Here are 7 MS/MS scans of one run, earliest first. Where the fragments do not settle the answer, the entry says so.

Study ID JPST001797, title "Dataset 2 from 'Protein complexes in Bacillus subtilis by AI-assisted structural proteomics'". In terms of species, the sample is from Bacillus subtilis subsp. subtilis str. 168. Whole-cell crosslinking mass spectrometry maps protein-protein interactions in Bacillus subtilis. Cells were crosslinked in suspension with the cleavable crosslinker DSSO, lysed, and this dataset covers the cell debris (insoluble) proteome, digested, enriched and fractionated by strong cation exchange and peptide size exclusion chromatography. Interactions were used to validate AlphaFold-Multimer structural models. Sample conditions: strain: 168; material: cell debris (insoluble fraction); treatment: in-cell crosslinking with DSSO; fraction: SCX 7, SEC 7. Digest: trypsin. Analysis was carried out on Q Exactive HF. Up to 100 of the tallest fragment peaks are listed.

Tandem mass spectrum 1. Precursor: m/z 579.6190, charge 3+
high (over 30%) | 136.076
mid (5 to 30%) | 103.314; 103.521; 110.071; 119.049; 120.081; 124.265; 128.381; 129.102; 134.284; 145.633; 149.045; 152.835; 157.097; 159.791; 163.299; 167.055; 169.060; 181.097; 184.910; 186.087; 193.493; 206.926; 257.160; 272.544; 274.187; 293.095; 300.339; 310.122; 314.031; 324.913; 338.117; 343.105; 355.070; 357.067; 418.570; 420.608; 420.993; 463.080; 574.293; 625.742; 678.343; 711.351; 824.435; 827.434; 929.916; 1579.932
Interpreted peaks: y2 +VR at 274.187, y5 +NGE at 574.293, y6 +H at 711.351, y7 +L at 824.435, b2 +YC[+71.0371] at 338.117, y2-NH3 at 257.160, a2 at 310.122, immonium H at 110.071, immonium F at 120.081, immonium Y at 136.076
Proposed sequence: YC[+71.0371]DSFIILHNGEVR (0.90)
Taxon: Bacillus subtilis | Observed mass: 1735.835 Da

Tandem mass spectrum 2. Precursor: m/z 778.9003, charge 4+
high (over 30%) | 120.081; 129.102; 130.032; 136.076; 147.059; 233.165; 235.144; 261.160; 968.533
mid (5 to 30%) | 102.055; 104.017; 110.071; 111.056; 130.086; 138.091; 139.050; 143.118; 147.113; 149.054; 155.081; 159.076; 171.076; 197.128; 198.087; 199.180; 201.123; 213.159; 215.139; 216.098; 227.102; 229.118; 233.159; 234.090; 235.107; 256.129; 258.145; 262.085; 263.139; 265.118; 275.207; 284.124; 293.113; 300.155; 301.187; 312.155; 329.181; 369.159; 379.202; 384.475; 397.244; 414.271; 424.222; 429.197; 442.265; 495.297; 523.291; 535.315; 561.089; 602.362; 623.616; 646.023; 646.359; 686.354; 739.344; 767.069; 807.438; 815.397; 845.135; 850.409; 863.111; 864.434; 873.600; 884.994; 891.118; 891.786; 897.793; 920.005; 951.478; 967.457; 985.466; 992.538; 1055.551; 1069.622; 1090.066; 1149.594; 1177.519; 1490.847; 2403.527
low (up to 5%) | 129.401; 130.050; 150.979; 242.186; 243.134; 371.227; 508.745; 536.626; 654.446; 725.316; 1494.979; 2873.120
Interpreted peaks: y1 +K at 147.113, y2 +K at 275.207, y9 at 1069.622, y9²⁺ at 535.315, y15²⁺ at 920.005, y16²⁺ +P at 968.533, y16³⁺ at 646.023, y17²⁺ +C[+71.0371] at 1055.551, y19²⁺ +TS at 1149.594, y23³⁺ at 951.478, b2 +FI at 261.160, b3 +Y at 424.222, b4 +V at 523.291, b5 +Y at 686.354, b6 +E at 815.397, b9 +TSC[+71.0371] at 1177.519, y1-H2O at 129.102, y1-NH3 at 130.086, y18-H2O²⁺ at 1090.066, b8-H2O at 985.466, a2 at 233.165, a4 at 495.297, internal EV-CO at 201.123, internal VI at 213.159, internal EI-CO at 215.139, internal PE at 227.102, internal EV at 229.118, internal SC[+71.0371]-CO at 234.090, internal YV-CO at 235.144, internal IK at 242.186, internal EI at 243.134, internal SC[+71.0371] at 262.085, internal YV at 263.139, internal YE-CO at 265.118, internal YE at 293.113, internal C[+71.0371]PP at 369.159, internal EIK at 371.227, internal PPC[+71.0371]QEI at 739.344, immonium E at 102.055, immonium F at 120.081, immonium Y at 136.076, y16³⁺ 13C at 646.359
Proposed sequence: FIYVYETSC[+71.0371]PPC[+71.0371]QEIKPELNEVIKK (0.90)
Taxon: Bacillus subtilis | Observed mass: 3111.572 Da

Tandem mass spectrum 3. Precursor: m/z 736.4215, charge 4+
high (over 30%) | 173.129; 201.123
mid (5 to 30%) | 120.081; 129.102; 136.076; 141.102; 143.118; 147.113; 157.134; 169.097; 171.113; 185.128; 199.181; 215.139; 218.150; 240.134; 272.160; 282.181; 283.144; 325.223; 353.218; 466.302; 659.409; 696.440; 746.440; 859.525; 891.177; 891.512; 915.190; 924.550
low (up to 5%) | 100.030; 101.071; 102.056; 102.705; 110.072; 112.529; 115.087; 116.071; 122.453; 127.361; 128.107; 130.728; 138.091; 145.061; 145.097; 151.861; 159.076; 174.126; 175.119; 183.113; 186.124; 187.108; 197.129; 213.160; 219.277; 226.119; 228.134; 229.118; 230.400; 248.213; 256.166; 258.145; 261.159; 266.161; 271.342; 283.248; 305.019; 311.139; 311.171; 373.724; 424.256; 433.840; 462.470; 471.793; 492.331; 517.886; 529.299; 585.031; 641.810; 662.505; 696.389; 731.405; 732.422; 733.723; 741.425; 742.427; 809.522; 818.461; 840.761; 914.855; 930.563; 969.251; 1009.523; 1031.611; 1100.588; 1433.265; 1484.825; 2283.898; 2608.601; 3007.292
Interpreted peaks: y1 +K at 147.113, y2 +A at 218.150, y7 at 659.409, y8 +S at 746.440, y8²⁺ at 373.724, y9 +I at 859.525, y10 +A at 930.563, y11 +T at 1031.611, y15 at 1484.825, y27³⁺ at 891.177, y28³⁺ +A at 914.855, b2 +SI at 201.123, b3 +A at 272.160, y1-H2O at 129.102, b2-H2O at 183.113, a2 at 173.129, internal AP-CO at 141.102, internal LG-CO at 143.118, internal SG at 145.061, internal IA-CO at 157.134, internal GT at 159.076, internal AP at 169.097, internal LG at 171.113, internal IA at 185.128, internal SV at 187.108, internal TI-H2O at 197.129, internal TI at 215.139, internal DI at 229.118, internal APA at 240.134, internal AIA at 256.166, internal ISG at 258.145, internal HK at 266.161, internal IAP at 282.181, internal IAPA at 353.218, internal PAIAL at 466.302, immonium Q at 101.071, immonium H at 110.072, y27³⁺ 13C at 891.512, y28³⁺ 13C at 915.190
Proposed sequence: SIAPAIALGNSVVHKPDIQTAISGGTIIAK (0.45); or SIAPAIALGNSVVHKPDIQTALSGGTIIAK (0.45)
Observed mass: 2941.657 Da

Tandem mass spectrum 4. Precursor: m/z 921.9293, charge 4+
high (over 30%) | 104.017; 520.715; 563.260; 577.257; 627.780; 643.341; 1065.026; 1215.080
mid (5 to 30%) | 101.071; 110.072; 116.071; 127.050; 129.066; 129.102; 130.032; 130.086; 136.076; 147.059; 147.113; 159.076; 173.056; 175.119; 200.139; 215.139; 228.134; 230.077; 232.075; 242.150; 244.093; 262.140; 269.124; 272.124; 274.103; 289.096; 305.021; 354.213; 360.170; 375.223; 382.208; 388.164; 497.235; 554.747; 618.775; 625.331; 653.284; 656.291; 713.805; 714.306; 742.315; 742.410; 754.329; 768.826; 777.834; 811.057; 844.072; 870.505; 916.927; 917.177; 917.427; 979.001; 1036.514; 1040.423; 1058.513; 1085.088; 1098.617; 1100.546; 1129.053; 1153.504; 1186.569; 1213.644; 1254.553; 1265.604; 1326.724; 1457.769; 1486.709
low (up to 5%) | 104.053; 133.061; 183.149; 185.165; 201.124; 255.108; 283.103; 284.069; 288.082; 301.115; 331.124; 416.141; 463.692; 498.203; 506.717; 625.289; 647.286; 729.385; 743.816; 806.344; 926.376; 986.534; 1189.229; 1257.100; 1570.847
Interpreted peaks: y1 +K at 147.113, y2 +D at 262.140, y3 +I at 375.223, y6 +PGN at 643.341, y7 +V at 742.410, y8 +K at 870.505, y10 +LD at 1098.617, y11 +D at 1213.644, y12 +I at 1326.724, b2 +C[+71.0371]G at 232.075, b3 +G at 289.096, b4 +V at 388.164, b6 +QH at 653.284, b7 +T at 754.329, b9 +GD at 926.376, b9²⁺ at 463.692, b10 +N at 1040.423, b10²⁺ at 520.715, b11 +L at 1153.504, b11²⁺ at 577.257, b12 +T at 1254.553, b12²⁺ at 627.780, b13²⁺ +G at 656.291, b14²⁺ +D at 713.805, b15²⁺ +G at 742.315, b16²⁺ +A at 777.834, b17²⁺ +G at 806.344, y1-H2O at 129.102, y1-NH3 at 130.086, y6-H2O at 625.331, b12-H2O²⁺ at 618.775, b13-H2O²⁺ at 647.286, b16-H2O²⁺ at 768.826, a1 at 147.059, a4 at 360.170, a6 at 625.289, p-H2O⁴⁺ at 917.427, internal GA at 129.066, internal TG at 159.076, internal GD at 173.056, internal VQ-CO at 200.139, internal LT at 215.139, internal VQ at 228.134, internal DN at 230.077, internal QI at 242.150, internal DGA at 244.093, internal PGN at 269.124, internal TGD at 274.103, internal GDD at 288.082, internal GDGA at 301.115, internal TGDG at 331.124, internal PGNI at 382.208, internal PGNID at 497.235, immonium Q at 101.071, immonium M at 104.053, immonium H at 110.072, b14²⁺ 13C at 714.306
Proposed sequence: C[+71.0371]GGVQHTGDNLTGDGAGDDEQIM[+15.9949]IDLDKVPGNIDK (0.90)
Taxon: Bacillus subtilis | Observed mass: 3683.688 Da

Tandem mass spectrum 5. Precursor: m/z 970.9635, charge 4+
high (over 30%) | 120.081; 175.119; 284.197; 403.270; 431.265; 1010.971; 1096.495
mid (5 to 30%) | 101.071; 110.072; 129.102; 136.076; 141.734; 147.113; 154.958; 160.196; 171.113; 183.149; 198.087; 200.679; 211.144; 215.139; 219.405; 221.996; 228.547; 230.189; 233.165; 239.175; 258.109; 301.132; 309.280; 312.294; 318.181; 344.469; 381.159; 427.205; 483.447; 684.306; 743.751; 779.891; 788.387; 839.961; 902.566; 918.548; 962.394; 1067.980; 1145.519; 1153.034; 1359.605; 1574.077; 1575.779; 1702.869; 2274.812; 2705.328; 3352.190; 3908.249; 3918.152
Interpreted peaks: y1 +R at 175.119, y3 +HD at 427.205, y5 +QE at 684.306, y7 +YD at 962.394, y10 +FHI at 1359.605, y17²⁺ at 1067.980, y18²⁺ +G at 1096.495, y19²⁺ +I at 1153.034, b2 +LG at 171.113, b3 +L at 284.197, b4 +F at 431.265, a4 at 403.270, internal TL at 215.139, internal QE at 258.109, internal GLF at 318.181, immonium Q at 101.071, immonium H at 110.072, immonium F at 120.081, immonium Y at 136.076
Proposed sequence: LGLFPSKSTLTC[+71.0371]QEIGDGNLNYVFHIYDQEHDR (0.90)
Taxon: Bacillus subtilis | Observed mass: 3879.825 Da

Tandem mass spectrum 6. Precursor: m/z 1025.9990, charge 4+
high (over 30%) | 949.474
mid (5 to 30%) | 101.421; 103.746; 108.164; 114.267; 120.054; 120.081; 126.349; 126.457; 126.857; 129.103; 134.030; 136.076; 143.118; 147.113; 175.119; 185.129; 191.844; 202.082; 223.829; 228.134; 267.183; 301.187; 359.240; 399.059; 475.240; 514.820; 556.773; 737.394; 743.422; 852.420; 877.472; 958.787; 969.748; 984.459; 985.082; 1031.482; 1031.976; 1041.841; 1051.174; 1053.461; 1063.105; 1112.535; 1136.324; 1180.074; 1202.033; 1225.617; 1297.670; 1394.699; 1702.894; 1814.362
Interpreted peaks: y1 +R at 175.119, y3 +AL at 359.240, y7 at 737.394, y8 +D at 852.420, y9 +P at 949.474, y9²⁺ at 475.240, y10 +Y at 1112.535, y10²⁺ at 556.773, y11 +L at 1225.617, b2 +LA at 185.129, internal SN at 202.082, immonium Y at 136.076
Proposed sequence: LASNENPYGC[+71.0371]SEAAKEALHHEIQQLALYPDGYSAALR (0.60)
Observed mass: 4099.967 Da

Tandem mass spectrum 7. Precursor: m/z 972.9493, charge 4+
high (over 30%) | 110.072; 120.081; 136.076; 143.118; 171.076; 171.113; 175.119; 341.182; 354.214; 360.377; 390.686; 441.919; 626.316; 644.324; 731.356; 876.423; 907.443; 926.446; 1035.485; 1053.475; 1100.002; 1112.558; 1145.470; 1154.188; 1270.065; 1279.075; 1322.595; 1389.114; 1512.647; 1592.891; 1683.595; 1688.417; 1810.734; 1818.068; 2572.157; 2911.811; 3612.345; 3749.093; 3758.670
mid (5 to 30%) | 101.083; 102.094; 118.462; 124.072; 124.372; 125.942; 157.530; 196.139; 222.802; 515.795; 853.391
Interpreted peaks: y1 +R at 175.119, y7 at 907.443, y23²⁺ at 1389.114, y27³⁺ at 1053.475, b2 +GL at 171.113, b7 at 644.324, b8 +S at 731.356, b12 at 1112.558, b4-H2O at 341.182, b7-H2O at 626.316, a2 at 143.118, immonium H at 110.072, immonium F at 120.081, immonium Y at 136.076
Proposed sequence: GLSTADVSPNGIMSPFDESM(+15.99)TSLNLYHTGIDFYHR (0.40); or GLSTADVSPNGIM(+15.99)SPFDESMTSLNLYHTGIDFYHR (0.15)
Observed mass: 3887.768 Da